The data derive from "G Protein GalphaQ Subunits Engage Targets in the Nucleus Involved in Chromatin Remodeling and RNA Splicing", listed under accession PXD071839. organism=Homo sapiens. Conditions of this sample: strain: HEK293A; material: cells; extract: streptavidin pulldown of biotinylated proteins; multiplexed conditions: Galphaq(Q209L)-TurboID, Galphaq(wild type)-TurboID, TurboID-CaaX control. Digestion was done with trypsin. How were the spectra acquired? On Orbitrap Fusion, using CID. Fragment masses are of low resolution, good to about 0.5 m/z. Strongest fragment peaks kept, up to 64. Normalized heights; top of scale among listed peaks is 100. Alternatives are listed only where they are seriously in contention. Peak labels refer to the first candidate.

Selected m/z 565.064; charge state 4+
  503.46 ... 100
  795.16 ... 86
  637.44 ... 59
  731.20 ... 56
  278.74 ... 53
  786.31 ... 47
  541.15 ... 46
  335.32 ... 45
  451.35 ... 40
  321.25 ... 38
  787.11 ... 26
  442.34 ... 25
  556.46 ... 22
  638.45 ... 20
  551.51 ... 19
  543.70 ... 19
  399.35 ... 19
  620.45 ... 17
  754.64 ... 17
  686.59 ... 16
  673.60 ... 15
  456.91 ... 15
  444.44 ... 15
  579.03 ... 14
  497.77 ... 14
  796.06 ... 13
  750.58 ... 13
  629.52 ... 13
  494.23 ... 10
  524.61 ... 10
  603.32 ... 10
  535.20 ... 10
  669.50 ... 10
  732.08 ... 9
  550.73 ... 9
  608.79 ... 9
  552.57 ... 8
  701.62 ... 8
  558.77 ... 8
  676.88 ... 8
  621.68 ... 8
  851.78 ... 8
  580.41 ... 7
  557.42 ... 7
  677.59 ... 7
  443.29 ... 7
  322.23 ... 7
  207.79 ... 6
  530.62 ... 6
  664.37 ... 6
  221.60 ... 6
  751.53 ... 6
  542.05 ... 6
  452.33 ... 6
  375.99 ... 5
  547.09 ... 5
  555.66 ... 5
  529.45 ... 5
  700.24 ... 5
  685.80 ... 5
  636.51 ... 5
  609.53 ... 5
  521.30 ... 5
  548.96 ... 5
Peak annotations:
mz,ion
451.35,y1
637.44,y2
750.58,y3
444.44,y4++
551.51,y6++
608.79,y7++
673.60,y8++
731.20,y9++
795.16,y10++
851.78,y11++
442.34,b1
556.46,b2
278.74,b2++
669.50,b3
335.32,b3++
399.35,b4++
456.91,b5++
521.30,b6++
579.03,b7++
629.52,b8++
685.80,b9++
754.64,b10++
503.46,b10+++
541.15,b11+++
603.32,b12+++
620.45,y2-NH3 or b8-H2O++
443.29,b1 13C
452.33,y1 13C
557.42,b2 13C
638.45,y2 13C
751.53,y3 13C
Potential peptides:
1. (tmtpro)-HNIQDEDTIHIWK(tmtpro) (0.99)
Calculated mass: 2256.2148 Da
Explained intensity: 69%
Bonds covered: 12 of 12
Species: Homo sapiens
Stretches of unproven order: none